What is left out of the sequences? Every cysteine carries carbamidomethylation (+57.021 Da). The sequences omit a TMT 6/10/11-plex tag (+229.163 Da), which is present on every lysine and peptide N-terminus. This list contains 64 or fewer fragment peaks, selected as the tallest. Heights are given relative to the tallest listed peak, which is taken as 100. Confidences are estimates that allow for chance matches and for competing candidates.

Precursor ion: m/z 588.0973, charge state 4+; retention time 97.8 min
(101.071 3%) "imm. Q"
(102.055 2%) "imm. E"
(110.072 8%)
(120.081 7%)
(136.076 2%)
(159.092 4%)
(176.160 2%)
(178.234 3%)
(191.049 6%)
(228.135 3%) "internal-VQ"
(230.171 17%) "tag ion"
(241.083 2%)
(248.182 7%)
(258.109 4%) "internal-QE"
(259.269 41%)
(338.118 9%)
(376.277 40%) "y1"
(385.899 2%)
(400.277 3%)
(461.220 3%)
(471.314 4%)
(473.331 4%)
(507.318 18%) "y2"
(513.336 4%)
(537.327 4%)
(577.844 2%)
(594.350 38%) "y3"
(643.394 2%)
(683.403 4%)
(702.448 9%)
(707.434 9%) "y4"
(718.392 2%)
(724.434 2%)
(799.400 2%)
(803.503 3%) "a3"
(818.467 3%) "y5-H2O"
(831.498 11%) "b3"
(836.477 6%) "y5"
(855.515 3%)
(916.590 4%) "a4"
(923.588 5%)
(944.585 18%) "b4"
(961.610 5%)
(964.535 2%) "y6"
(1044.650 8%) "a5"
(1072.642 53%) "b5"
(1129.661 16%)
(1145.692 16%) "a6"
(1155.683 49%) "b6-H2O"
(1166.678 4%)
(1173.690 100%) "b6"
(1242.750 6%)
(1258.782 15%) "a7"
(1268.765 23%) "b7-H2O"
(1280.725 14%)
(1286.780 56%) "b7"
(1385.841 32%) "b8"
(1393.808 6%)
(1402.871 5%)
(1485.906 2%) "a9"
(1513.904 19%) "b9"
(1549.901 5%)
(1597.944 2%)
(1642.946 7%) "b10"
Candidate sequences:
1. KDELQTIVQELSMK | high
Molecular formula: C95[13C]12H184N21[15N]3O31S
Error: +0.3 ppm
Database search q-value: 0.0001
Protein: Chaperone protein DnaK (dnaK, P17820)
Residues: 558-571
Neutral mass: 2348.360 Da

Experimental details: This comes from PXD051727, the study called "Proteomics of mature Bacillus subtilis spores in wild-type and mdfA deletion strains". Species sampled: Bacillus subtilis PY79. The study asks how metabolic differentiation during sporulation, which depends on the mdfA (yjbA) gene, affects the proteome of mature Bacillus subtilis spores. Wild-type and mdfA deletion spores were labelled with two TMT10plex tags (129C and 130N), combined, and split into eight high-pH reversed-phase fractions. Recorded for this sample: strain: PY79; material: mature spores; extract: high pH reversed-phase peptide fraction; fraction: 6. Protein digestion was performed with trypsin. Note that the instrument was Orbitrap Fusion.